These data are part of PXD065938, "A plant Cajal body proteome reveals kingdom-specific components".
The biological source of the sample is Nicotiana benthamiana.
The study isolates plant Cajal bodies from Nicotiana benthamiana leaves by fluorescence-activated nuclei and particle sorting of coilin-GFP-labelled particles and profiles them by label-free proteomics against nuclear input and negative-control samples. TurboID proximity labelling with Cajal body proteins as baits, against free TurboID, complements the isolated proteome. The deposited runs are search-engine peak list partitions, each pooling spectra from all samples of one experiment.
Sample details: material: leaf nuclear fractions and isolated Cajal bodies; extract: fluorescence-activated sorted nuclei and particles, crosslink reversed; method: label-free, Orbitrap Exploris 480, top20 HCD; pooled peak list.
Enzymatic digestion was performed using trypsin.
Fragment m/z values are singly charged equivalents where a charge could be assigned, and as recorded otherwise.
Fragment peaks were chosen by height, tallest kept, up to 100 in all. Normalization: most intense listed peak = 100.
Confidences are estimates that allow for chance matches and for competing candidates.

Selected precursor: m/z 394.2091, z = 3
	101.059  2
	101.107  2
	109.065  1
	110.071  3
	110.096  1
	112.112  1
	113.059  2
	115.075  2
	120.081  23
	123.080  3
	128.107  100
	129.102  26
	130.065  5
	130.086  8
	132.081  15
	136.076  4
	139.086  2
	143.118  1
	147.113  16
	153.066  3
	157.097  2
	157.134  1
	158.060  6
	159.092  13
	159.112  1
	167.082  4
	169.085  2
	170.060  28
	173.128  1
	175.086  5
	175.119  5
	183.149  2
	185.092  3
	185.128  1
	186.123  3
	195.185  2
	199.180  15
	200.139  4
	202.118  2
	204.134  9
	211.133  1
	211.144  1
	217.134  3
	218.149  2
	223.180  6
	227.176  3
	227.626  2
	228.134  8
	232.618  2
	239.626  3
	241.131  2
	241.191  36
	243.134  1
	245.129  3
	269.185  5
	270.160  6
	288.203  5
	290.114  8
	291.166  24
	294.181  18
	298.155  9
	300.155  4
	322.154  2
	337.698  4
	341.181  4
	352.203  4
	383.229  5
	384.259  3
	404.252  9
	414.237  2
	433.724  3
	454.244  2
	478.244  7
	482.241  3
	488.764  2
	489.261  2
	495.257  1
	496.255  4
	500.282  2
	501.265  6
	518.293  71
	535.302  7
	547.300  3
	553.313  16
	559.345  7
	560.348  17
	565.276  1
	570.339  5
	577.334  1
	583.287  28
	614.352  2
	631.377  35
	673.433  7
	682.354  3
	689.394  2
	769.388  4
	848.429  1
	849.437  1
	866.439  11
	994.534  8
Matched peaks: 147.113 = y1, 294.181 = y2, 496.255 = y3, 583.287 = y4, 682.354 = y5, 769.388 = y6, 866.439 = y7, 433.724 = y7^2, 994.534 = y8, 129.102 = y1-H2O, 130.086 = y1-NH3, 478.244 = y3-H2O, 565.276 = y4-H2O, 848.429 = y7-H2O, 488.764 = y8-H2O^2, 489.261 = y8-NH3^2, 298.155 = b2-NH3, 482.241 = b4-NH3, 241.131 = b4-H2O^2, 101.107 = Imm-K, 120.081 = Imm-F, 159.092 = Imm-W, 849.437 = y7-H2O M+1
Possible sequences:
* WKPSVSW[Oxidation]FK, probability 0.90
Chemical formula: C59H81N13O13; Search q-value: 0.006; Observed mass: 1179.605 Da; Order taken from the database: none